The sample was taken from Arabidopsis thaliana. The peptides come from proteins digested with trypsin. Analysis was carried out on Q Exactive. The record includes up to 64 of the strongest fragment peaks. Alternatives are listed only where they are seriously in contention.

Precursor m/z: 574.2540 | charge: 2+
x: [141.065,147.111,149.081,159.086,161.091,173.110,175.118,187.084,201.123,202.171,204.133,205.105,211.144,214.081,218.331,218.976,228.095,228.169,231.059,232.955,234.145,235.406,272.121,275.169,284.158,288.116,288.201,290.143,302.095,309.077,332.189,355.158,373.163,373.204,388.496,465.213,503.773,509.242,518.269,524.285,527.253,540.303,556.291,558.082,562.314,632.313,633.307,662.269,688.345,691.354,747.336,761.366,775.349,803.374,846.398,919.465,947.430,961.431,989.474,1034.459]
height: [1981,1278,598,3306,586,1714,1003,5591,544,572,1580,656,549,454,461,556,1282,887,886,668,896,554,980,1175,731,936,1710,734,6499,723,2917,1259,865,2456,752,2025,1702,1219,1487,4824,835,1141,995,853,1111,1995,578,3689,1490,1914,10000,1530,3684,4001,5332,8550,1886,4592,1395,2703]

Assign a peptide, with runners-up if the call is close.
ADDVDNWGAGK [99%]

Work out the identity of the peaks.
{"147.111": "y1", "204.133": "y2", "275.169": "y3", "302.095": "b3", "332.189": "y4", "518.269": "y5", "632.313": "y6", "747.336": "y7", "846.398": "y8", "961.431": "y9"}

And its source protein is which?
Eukaryotic translation initiation factor 4B1 (EIF4B1, Q9LIN5), residues 220 to 230; number of other genes with the same peptide: 3.

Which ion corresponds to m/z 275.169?
The m/z 275.169 peak is y3, meaning the last 3 residues (AGK), charge 1+.